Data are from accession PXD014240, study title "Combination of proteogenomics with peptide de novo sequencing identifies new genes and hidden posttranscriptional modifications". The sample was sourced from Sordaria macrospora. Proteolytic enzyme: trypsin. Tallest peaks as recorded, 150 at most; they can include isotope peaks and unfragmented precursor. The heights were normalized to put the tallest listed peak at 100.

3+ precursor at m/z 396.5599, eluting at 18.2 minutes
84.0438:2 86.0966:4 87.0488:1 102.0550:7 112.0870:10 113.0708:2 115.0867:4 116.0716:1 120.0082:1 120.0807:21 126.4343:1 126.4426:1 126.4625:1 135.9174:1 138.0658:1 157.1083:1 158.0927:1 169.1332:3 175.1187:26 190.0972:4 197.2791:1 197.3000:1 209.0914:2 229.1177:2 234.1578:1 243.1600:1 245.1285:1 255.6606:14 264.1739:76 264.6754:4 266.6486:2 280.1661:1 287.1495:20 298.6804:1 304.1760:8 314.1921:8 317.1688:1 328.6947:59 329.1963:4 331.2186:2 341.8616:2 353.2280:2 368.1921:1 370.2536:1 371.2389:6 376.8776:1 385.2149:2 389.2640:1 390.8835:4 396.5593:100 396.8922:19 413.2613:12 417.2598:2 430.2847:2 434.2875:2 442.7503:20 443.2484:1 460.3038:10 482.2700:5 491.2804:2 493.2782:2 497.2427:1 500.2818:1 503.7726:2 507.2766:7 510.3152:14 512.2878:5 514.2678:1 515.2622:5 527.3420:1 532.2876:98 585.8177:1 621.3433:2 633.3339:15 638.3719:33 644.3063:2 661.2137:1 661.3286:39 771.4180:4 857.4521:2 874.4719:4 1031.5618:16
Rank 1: FRLDEPVRR
Conf.: 0.99
Elemental formula: C52H86N18O14
Monoisotopic mass: 1186.6571 Da
Mass error: +0.7 ppm
Share of listed intensity explained: 88%
Backbone bonds with an ion: 7 of 8
Source protein: UBX domain-containing protein (SMACR_01455, A0A8S8ZTB5)
Species: Sordaria macrospora
Order not shown by the fragments: F1-R2
Ion assignments: y1 (175.12), y2 (331.22), y3 (430.28), y4 (527.34), y4^2 (264.17), y5^2 (328.69), y7^2 (442.75), b2 (304.18), b3 (417.26), b4 (532.29), b4^2 (266.65), b5 (661.33), b7 (857.45), b8^2 (507.28), y1-H2O (157.11), y1-NH3 (158.09), y2-NH3 (314.19), y3-NH3 (413.26), y4-NH3 (510.32), y4-NH3^2 (255.66), y5-H2O (638.37), y8-NH3^2 (512.29), b2-NH3 (287.15), b4-NH3 (515.26), b5-NH3 (644.31), a3 (389.26), a5 (633.33), precursor-NH3^3 (390.88), precursor^3 (396.56), internal LD (229.12), internal PVR (353.23), internal EPVR (482.27), E-H2O immonium (84.04), L/I immonium (86.10), E immonium (102.06), R-NH3 immonium (112.09), F immonium (120.08), y4^2+i (264.68), y5^2+i (329.20), precursor^3+i (396.89), y7^2+i (443.25)